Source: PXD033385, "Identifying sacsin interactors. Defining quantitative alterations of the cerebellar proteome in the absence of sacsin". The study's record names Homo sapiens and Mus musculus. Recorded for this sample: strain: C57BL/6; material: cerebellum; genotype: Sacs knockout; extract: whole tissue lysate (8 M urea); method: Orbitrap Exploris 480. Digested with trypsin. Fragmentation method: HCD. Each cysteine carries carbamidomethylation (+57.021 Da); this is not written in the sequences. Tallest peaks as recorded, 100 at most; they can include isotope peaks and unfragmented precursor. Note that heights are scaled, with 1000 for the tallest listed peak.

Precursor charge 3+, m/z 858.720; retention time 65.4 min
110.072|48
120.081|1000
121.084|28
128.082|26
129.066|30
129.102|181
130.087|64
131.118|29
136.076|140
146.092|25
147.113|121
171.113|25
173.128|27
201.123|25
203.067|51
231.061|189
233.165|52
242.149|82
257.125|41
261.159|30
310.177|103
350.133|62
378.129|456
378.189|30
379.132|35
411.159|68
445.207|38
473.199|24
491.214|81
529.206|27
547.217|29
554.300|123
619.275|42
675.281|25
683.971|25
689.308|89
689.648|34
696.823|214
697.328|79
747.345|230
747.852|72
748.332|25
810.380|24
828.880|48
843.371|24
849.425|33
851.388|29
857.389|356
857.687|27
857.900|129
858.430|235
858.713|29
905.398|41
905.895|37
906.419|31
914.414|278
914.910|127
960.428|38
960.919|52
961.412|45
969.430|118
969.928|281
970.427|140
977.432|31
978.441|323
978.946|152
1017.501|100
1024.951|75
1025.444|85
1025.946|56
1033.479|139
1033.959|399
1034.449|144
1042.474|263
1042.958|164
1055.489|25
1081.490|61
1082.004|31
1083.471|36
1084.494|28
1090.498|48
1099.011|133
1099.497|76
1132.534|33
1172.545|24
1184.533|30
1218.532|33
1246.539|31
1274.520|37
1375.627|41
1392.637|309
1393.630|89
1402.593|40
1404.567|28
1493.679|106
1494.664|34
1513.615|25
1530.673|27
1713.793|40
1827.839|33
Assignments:
mz,ion
120.081,immonium F
378.129,b3
1033.959,y16-17^2+
978.441,y15^2+
1392.637,y10
969.928,y15-17^2+
914.414,y14^2+
1042.474,y16^2+
696.823,y10^2+
231.061,b2
129.102,y1-18
978.946,y15^2+ iso1
970.427,y15-17^2+ iso1
136.076,immonium Y
1033.479,y16-18^2+
1099.011,y17^2+
914.910,y14^2+ iso1
554.300,y4
147.113,y1
969.430,y15-18^2+
1493.679,y11
310.177,y2
1017.501,y7
1393.630,y10 iso1
242.149,int LQ
491.214,b4
697.328,y10^2+ iso1
130.087,y1-17
350.133,a3
233.165,int FL-28
203.067,a2
828.880,y12^2+
1090.498,y17-17^2+
619.275,b5
257.125,int QQ
905.398,y14-18^2+
1375.627,y10-17
1713.793,y13
905.895,y14-18^2+ iso1
379.132,b3 iso1
1132.534,y8
1827.839,y14
261.159,int FL
858.713,precursor^3+
121.084,immonium F iso1
473.199,b4-18
1172.545,y18^2+
843.371,b7-18
Interpretation: DDFLQQNGYTPYDRFCPFYK
Match probability: 99%
Calculated monoisotopic mass: 2573.1322 Da
Share of listed intensity explained: 68%
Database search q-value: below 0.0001
Measured neutral mass: 2573.138 Da